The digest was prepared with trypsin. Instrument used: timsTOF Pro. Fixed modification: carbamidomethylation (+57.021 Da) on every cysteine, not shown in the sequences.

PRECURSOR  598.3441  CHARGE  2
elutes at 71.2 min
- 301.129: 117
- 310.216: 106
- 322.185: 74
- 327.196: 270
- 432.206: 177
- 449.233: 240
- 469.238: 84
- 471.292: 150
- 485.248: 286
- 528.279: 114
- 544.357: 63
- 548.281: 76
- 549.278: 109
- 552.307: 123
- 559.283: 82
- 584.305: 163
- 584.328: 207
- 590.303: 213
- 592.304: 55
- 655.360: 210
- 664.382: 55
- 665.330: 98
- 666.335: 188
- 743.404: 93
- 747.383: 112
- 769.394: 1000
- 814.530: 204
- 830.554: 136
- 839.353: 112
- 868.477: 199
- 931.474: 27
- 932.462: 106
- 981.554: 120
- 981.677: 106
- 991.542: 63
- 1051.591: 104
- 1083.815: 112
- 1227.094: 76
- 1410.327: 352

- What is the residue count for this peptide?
  10 residues long.

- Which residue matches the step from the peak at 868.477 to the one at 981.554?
  That is a gap of 113.077, so it matches leucine or isoleucine (L/I) (residue mass 113.084).

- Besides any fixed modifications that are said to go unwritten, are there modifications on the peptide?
  No modifications to list.

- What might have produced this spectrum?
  {"LTLVNAVYFR": 0.99}

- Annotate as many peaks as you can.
  b3-18 = 310.216; y2 = 322.185; y3 = 485.248; y4 = 584.328; y5 = 655.360; y6 = 769.394; y7 = 868.477; y8 = 981.554

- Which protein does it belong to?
  Serpin peptidase inhibitor, clade I (neuroserpin), member 1 (SERPINI1, A0A8C7S318, Oncorhynchus mykiss), residues 235 to 244; the same sequence is also encoded elsewhere (other genes: 5).